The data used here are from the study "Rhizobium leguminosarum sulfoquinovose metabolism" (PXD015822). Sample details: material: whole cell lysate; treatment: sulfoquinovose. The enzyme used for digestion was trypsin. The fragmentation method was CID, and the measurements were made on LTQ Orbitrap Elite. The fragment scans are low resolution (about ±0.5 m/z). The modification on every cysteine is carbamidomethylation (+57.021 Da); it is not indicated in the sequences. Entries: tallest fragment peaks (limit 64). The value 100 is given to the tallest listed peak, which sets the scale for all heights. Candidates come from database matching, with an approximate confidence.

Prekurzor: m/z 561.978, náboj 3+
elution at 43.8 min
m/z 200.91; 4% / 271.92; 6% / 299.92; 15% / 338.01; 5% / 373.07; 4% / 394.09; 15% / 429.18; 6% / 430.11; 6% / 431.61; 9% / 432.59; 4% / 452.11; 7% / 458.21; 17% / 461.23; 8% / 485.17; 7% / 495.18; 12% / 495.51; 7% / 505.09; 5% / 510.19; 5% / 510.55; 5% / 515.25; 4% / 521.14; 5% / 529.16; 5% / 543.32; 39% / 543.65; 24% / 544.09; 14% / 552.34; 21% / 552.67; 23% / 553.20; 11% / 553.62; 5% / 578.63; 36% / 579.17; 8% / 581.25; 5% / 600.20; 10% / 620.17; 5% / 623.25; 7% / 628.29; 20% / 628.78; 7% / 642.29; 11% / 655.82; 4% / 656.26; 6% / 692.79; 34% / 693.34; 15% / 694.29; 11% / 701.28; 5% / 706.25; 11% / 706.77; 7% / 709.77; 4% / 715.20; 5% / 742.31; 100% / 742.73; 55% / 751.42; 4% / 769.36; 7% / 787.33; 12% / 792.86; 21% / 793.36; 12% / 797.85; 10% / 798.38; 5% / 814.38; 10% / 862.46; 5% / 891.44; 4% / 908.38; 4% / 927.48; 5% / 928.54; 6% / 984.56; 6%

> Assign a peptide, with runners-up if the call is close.
#1 VTVEVAGIKPETGVER, 0.99

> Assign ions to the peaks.
742.31: y14^2+
543.32: y10^2+
578.63: y11^2+
692.79: y13^2+
792.86: y15^2+
628.29: y12^2+ or a7
458.21: y8^2+
787.33: y7
656.26: b7
429.18: b4
751.42: b8-H2O

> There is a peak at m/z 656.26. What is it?
The m/z 656.26 peak is b7, meaning the first 7 residues (VTVEVAG), charge 1+.